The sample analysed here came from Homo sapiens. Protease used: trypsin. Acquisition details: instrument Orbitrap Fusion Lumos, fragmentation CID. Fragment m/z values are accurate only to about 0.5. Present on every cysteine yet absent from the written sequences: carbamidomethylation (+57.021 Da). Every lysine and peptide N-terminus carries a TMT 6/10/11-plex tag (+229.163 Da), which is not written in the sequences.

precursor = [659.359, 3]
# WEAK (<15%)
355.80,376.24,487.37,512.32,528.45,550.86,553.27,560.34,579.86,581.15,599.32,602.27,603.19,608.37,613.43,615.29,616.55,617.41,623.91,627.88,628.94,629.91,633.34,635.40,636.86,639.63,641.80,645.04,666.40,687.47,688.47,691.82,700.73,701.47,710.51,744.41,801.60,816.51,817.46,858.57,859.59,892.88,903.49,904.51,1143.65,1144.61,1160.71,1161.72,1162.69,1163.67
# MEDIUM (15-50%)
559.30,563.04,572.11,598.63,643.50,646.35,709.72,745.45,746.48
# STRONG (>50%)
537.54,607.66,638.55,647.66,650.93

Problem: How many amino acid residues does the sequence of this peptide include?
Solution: Residue count: 19.

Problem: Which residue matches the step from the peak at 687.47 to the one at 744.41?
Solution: They sit 56.94 apart, and that matches glycine (G) (residue mass 57.02).

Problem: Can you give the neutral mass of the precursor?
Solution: 1975.055 Da, from (m/z − 1.00728) × 3.

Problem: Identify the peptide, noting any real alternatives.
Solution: SAVSIGGGNTSAVSPSSIR, confident

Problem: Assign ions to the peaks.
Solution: 487.37: b3, 528.45: b10-H2O++, 537.54: b10++, 559.30: y5, 572.11: b11-H2O++, 607.66: b12-H2O++ or y13-H2O++, 616.55: b12++, 646.35: y6, 687.47: b5, 709.72: b14++, 744.41: b6, 745.45: y7, 816.51: y8, 858.57: b8, 859.59: b8 isotope, 903.49: y9, 1160.71: b11

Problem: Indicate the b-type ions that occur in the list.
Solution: b3, b5, b6, b8, b10, b11, b12 and b14.

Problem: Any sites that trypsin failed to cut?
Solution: No missed cleavages.